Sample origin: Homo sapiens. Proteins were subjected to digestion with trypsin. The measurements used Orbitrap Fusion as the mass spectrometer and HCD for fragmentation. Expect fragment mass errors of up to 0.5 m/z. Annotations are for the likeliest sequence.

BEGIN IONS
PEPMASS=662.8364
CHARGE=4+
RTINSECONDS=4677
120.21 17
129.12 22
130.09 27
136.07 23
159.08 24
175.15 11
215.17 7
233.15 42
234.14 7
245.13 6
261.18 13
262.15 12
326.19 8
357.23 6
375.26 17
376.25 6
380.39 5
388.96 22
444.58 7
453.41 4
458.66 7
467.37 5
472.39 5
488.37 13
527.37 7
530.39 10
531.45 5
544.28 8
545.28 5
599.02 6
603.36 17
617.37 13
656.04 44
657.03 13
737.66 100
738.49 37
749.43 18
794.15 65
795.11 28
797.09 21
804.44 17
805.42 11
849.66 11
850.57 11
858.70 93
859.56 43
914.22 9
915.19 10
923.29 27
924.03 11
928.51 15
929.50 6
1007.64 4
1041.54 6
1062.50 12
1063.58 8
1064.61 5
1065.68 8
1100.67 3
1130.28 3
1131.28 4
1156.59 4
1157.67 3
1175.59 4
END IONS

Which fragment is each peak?
175.15 → y1 +R
262.15 → y2 +S
375.26 → y3 +I
488.37 → y4 +L
749.43 → y7 +GGF
599.02 → y10²⁺ +RYQ
656.04 → y11²⁺ +N
737.66 → y12²⁺ +Y
794.15 → y13²⁺ +L
858.70 → y14²⁺ +E
923.29 → y15²⁺ +E
261.18 → b2 +FI
804.44 → b6
467.37 → b7²⁺ +E
1062.50 → b8 +E
1175.59 → b9 +L
245.13 → y2-NH3
357.23 → y3-H2O
617.37 → y5-H2O
849.66 → y14-H2O²⁺
914.22 → y15-H2O²⁺
233.15 → a2
136.07 → immonium Y
159.08 → immonium W
376.25 → y3 iso1
1063.58 → b8 iso1

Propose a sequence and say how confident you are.
FIKDNWEELYNRYQGGFLISR, probability 0.99